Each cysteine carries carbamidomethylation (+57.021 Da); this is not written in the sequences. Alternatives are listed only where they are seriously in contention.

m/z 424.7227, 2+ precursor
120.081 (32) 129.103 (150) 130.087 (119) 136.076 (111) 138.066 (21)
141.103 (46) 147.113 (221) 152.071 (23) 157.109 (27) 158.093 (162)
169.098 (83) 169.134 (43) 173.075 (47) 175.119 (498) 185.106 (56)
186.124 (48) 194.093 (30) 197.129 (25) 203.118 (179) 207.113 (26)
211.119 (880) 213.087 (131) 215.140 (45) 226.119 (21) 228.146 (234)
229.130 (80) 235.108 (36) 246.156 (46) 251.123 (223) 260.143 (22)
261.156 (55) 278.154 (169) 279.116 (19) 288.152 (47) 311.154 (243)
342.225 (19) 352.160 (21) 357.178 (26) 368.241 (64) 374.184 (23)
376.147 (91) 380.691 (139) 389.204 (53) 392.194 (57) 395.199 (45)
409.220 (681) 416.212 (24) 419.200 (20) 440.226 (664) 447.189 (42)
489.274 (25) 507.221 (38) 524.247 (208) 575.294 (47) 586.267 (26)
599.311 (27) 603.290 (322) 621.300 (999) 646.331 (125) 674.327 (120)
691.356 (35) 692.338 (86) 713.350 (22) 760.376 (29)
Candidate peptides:
1. ARPDYAR, probability 99%
Theoretical neutral mass: 847.4300 Da; Explained intensity: 73%; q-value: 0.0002; Taxon: Moorella thermoacetica; Observed mass: 847.431 Da
Fragment annotation:
mz,ion
621.300,y(5)
211.119,b(2)-NH3
409.220,y(3)
440.226,b(4)
175.119,y(1)
603.290,b(5)
311.154,y(5)++
228.146,b(2)
524.247,y(4)
158.093,y(1)-NH3
380.691,y(6)-NH3++
213.087,internal-PD
646.331,a(6)
674.327,b(6)
136.076,Y immonium
229.130,y(2)-NH3
392.194,y(3)-NH3
389.204,y(6)++
575.294,a(5)
246.156,y(2)
447.189,internal-PDYA
507.221,y(4)-NH3
235.108,internal-YA
760.376,y(6)-NH3
157.109,y(1)-H2O
207.113,internal-YA-CO
586.267,b(5)-NH3
416.212,p-NH3++

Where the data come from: Sample source (organism): Moorella thermoacetica ATCC 39073. Sample conditions: strain: ATCC 39073. Proteolytic enzyme: trypsin. Spectra were acquired by HCD fragmentation; the instrument was Orbitrap Fusion Lumos.